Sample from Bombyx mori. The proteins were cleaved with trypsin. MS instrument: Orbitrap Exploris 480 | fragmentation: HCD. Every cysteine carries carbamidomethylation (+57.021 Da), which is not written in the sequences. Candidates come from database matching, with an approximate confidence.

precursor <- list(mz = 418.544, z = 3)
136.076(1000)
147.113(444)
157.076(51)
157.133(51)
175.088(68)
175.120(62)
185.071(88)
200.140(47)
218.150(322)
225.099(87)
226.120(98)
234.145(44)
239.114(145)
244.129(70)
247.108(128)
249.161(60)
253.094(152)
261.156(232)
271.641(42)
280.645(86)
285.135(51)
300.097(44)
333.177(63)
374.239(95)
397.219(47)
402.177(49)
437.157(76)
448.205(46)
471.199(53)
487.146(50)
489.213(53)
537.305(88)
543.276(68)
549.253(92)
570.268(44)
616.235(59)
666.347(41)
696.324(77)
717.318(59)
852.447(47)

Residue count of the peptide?
It contains 10 residues.

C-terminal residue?
The residue is lysine (K).

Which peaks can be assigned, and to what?
147.113 (y(1) +K); 261.156 (y(2) +N); 374.239 (y(3) +L); 537.305 (y(4) +Y); 666.347 (y(5) +E); 852.447 (y(7) +SV); 402.177 (b(3) +YTH); 489.213 (b(4) +S); 717.318 (b(6) +VE); 244.129 (y(2)-NH3); 247.108 (b(2)-H2O); 471.199 (b(4)-H2O); 570.268 (b(5)-H2O); 225.099 (int HS); 239.114 (int TH); 136.076 (immonium Y)

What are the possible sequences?
#1 YTHSVEYLNK [99%]

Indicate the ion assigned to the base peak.
Ion immonium Y is the peak at m/z 136.076: the immonium ion of tyrosine.